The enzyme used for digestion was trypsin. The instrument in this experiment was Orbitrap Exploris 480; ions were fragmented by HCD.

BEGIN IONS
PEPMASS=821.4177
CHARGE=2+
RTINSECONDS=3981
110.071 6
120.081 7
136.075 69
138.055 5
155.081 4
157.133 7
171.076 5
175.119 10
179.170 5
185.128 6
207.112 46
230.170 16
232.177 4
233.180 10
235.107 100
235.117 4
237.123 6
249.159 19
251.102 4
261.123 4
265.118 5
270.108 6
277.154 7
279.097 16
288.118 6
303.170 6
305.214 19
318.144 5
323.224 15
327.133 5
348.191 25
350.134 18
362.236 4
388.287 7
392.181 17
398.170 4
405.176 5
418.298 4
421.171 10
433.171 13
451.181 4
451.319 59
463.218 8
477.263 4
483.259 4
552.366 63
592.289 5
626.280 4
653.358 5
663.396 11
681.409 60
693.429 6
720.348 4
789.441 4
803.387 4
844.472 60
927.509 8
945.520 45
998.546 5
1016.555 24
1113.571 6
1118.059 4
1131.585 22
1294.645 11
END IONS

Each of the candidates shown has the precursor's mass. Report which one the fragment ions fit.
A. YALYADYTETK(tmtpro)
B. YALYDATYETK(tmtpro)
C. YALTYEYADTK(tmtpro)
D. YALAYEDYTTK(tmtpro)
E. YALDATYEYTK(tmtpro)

Best fit: B

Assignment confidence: 99%
Assignments: b2 235.107 | imm(Y) 136.075 | y2 552.366 | y4 844.472 | y3 681.409 | y1 451.319 | a2 207.112 | y5 945.520 | b3 348.191 | y6 1016.555 | y7 1131.585 | cleaved tag 305.214 | int LY-CO 249.159 | int YDA 350.134 | int LYD 392.181 | int YD 279.097 | y3-H2O 663.396 | y8 1294.645 | int ALYD 463.218 | y5-H2O 927.509 | int LY 277.154 | int AL-CO 157.133 | int DAT 288.118 | int AL 185.128 | y7-H2O 1113.571 | int DAT-H2O 270.108 | int TY-CO 237.123 | y6-H2O 998.546 | int TY 265.118 | int YD-CO 251.102 | b5 626.280 | int YDAT 451.181